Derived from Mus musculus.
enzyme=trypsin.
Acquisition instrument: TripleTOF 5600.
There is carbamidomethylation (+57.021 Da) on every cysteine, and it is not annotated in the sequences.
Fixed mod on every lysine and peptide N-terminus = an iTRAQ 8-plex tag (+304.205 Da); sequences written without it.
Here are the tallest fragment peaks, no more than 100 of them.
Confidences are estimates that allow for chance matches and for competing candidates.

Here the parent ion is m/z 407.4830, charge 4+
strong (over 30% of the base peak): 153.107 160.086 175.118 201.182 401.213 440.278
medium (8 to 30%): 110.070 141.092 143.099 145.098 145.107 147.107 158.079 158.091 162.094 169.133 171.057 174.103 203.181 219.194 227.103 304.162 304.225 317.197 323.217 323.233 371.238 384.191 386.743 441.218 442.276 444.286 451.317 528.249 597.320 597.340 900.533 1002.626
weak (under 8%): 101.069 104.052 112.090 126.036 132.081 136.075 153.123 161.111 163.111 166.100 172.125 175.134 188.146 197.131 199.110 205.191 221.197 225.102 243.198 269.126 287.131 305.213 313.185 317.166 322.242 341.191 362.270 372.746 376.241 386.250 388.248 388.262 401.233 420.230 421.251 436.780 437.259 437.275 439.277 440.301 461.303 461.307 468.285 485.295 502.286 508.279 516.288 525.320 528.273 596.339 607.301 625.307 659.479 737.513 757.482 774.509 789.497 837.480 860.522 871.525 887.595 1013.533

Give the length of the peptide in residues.
11 residues in total.

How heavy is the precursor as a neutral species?
Neutral mass = 4 × (m/z − 1.00728) = 1625.903 Da.

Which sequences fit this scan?
RLLSLDPSHER
Certainty: very strong, 99%

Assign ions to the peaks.
175.118 [y(1)] | 110.070 [imm(H)] | 1002.626 [b(6)] | 528.249 [y(4)] | 441.218 [y(3)] | 158.091 [y(1)-NH3] | 304.162 [y(2)] | 305.213 [cleaved tag] | 461.307 [b(1)] | 287.131 [y(2)-NH3] | 774.509 [b(4)] | 887.595 [b(5)] | 625.307 [y(5)] | 659.479 [a(3)] | 757.482 [b(4)-NH3] | 607.301 [y(5)-H2O]

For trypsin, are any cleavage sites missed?
Yes: after R1 (1 in all).

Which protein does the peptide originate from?
Prolyl 4-hydroxylase subunit alpha-2 (P4ha2, Q60716), residues 234 to 244.

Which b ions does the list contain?
b1, b4, b5 and b6.